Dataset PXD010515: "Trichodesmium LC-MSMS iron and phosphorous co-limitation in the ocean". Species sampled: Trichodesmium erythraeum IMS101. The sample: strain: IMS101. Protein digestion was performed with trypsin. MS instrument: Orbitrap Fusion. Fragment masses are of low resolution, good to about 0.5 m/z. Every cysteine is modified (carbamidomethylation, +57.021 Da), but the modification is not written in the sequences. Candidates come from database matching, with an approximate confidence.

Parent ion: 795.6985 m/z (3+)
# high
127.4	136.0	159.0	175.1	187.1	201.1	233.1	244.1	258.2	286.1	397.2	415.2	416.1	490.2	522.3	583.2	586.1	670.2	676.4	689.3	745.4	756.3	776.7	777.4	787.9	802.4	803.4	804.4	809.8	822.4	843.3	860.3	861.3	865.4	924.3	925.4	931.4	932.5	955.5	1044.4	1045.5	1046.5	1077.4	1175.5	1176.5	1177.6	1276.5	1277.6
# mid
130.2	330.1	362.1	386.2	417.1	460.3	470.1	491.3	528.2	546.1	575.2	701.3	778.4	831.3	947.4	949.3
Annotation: y4 = 490.2 | y5 +W = 676.4 | y6 +T = 777.4 | y7 +M(ox) = 924.3 | y15(2+) = 843.3 | b2 +VW = 286.1 | b6 = 701.3 | b8 +FV = 947.4 | y1-NH3 = 130.2 | y3-NH3 = 386.2 | b7-NH3 = 831.3 | a2 = 258.2 | immonium W = 159.0 | y4+i = 491.3 | y6+i = 778.4 | y7+i = 925.4
Peptide: VWNGEDFVATGGEVM(ox)TWSQQK, 90%
Mods: oxidation on M15
Chemical formula: C105H153N27O35S
Calculated mass: 2384.0743 Da
Precursor error: -0.3 ppm
Matched intensity: 28%
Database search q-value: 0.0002
Species: Trichodesmium erythraeum